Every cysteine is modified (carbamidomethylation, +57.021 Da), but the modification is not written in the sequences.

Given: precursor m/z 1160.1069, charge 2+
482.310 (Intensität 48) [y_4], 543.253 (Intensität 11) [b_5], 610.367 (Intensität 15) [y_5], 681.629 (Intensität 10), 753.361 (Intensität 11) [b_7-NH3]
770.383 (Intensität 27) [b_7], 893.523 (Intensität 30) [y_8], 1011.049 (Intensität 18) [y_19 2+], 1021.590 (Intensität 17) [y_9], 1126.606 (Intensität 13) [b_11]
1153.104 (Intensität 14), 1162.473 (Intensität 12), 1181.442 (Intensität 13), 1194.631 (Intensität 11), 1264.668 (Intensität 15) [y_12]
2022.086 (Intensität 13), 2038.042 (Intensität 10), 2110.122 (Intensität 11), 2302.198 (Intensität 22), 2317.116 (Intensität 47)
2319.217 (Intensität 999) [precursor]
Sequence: PNSPFQVTALAGDQPSVQPPLR 0.90
Modified residues: none
Chemical formula: C103H163N29O32
Theoretical neutral mass: 2318.2019 Da
Explained intensity: 88%
Bonds covered: 9 of 21
Neutral mass: 2318.199 Da
Termini: one end was not made by the enzyme
Order not shown by the fragments: P1-S3, P4-F5, Q6-V7, T8-L10, G12-D13, P15-V17, P19-R22

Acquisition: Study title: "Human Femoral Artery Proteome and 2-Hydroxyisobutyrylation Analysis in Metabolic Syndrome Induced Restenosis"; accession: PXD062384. The material is from Homo sapiens. Tissue ground in liquid nitrogen, lysed in Triton X-100 buffer with protease inhibitors, acetone precipitated, trypsin digested, reduced and alkylated, desalted on Strata X SPE; Khib peptide enrichment for the modification analysis; timsTOF Pro LC-MS/MS. Proteins were subjected to digestion with trypsin. For these measurements the instrument was timsTOF Pro. The software merged each recognised isotope cluster into one peak at charge 1.